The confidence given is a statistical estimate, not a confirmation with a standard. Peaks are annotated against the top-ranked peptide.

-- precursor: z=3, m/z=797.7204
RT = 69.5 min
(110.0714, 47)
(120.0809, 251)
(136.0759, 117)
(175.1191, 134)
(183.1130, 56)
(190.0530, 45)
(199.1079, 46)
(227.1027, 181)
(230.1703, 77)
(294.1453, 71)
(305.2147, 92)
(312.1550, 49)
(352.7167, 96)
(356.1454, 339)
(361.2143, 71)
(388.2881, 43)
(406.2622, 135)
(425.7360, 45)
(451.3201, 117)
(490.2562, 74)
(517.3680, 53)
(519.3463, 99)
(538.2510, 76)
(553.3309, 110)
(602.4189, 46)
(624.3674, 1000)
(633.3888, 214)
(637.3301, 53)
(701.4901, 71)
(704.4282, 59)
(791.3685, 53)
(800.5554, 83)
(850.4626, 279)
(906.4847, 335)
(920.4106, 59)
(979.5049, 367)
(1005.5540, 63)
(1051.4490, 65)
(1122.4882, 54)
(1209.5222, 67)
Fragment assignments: 175.1191 [y1 +R]; 406.2622 [b1 +(tmtpro)-T]; 519.3463 [b2 +L]; 633.3888 [b3 +N]; 704.4282 [b4 +A]; 906.4847 [b6 +SD]; 1005.5540 [b7 +V]; 791.3685 [y6-CH4SO]; 920.4106 [y7-CH4SO]; 1051.4490 [y8-CH4SO]; 1122.4882 [y9-CH4SO]; 1209.5222 [y10-CH4SO]; 120.0809 [immonium F]; 305.2147 [cleaved tag]
Possible identities:
* (tmtpro)-TLNASDVLSAMEEM(ox)EFQR (prob. 50%)
* (tmtpro)-TLNASDVLSAM(ox)EEMEFQR (prob. 40%)
These differ only in where the modification sits.
Protein: DNA polymerase epsilon subunit 3 (POLE3, Q9NRF9) | Location: 63-80

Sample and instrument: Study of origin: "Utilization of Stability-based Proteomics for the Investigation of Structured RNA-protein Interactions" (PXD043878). Sampled organism(s): Homo sapiens. Sample conditions: strain: LNCaP; material: nuclear lysate. The sample was digested using trypsin. Peptides were fragmented with HCD and the spectra were recorded on Orbitrap Exploris 480.